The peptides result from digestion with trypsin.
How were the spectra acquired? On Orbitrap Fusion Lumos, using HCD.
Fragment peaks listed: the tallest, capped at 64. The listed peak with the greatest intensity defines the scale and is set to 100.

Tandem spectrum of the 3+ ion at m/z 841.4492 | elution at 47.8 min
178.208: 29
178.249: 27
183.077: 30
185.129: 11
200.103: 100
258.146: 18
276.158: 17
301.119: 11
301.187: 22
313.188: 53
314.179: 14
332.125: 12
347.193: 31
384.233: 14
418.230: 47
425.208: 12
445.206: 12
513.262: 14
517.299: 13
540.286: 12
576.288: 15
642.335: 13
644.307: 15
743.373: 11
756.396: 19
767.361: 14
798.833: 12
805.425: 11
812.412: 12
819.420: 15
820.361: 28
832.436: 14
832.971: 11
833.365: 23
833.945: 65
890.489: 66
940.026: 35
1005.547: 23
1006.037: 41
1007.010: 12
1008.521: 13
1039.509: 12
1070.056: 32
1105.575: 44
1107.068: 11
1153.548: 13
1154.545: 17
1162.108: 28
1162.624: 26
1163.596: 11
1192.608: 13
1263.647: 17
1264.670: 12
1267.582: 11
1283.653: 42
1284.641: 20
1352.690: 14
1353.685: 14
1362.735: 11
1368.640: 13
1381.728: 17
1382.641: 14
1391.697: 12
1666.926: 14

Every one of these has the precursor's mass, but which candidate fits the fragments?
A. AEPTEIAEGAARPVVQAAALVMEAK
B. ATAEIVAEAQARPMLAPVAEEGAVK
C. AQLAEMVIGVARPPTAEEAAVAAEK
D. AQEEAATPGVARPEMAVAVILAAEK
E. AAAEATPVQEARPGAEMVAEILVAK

C fits best. How many b and y ions does each candidate match? 1 for A, 2 for B, 19 for C, 5 for D and 1 for E.

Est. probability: 99%
Explained peaks: 276.158 (y2), 347.193 (y3), 418.230 (y4), 517.299 (y5), 1283.653 (y13), 642.335 (y13²⁺), 805.425 (y16²⁺), 833.945 (y17²⁺), 890.489 (y18²⁺), 940.026 (y19²⁺), 1005.547 (y20²⁺), 1070.056 (y21²⁺), 1105.575 (y22²⁺), 1162.108 (y23²⁺), 200.103 (b2), 313.188 (b3), 513.262 (b5), 644.307 (b6), 743.373 (b7), 258.146 (y2-H2O), 183.077 (b2-NH3), 185.129 (internal-LA)